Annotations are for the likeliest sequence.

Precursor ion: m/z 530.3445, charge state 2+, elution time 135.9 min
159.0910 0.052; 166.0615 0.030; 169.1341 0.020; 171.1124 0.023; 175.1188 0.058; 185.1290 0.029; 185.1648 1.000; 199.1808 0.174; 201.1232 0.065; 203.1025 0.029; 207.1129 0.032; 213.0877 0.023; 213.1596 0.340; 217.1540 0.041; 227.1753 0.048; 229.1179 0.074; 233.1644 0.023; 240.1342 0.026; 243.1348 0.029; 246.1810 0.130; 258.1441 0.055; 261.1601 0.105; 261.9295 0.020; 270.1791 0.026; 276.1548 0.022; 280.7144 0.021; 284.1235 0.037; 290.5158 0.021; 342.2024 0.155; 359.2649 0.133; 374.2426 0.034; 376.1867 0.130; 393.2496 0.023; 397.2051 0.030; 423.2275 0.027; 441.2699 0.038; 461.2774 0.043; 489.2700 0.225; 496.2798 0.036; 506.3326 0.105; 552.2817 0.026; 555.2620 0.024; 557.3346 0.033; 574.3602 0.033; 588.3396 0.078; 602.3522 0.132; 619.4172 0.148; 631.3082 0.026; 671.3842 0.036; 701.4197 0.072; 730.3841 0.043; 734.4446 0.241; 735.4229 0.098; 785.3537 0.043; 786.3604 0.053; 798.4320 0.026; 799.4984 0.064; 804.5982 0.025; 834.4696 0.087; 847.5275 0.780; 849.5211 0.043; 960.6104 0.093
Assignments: 246.1810 -> y2, 359.2649 -> y3, 506.3326 -> y4, 619.4172 -> y5, 734.4446 -> y6, 847.5275 -> y7, 960.6104 -> y8, 213.1596 -> b2, 441.2699 -> b4, 701.4197 -> b6, 185.1648 -> a2, 199.1808 -> int(IL-CO), 201.1232 -> int(LD-CO), 227.1753 -> int(IL), 229.1179 -> int(LD), 233.1644 -> int(IF-CO), 261.1601 -> int(IF), 342.2024 -> int(ILD), 374.2426 -> int(IFL), 376.1867 -> int(DIF), 489.2700 -> int(LDIF)
Putative peptide: VILDIFLVK (prob. 99%)
Modified residues: none; Molecular formula: C53H90N10O12; Monoisotopic mass: 1058.6740 Da; Backbone bonds with an ion: 7 of 8; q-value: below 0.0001; Protein: Dolichol-phosphate mannosyltransferase (dmt, O67737); Location: 212-220; Precursor neutral mass: 1058.674 Da

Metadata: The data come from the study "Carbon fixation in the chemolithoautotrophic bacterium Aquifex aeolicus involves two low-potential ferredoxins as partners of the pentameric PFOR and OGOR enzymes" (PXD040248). This sample is of Aquifex aeolicus origin. The peptides come from proteins digested with trypsin. These are HCD spectra acquired on Q Exactive.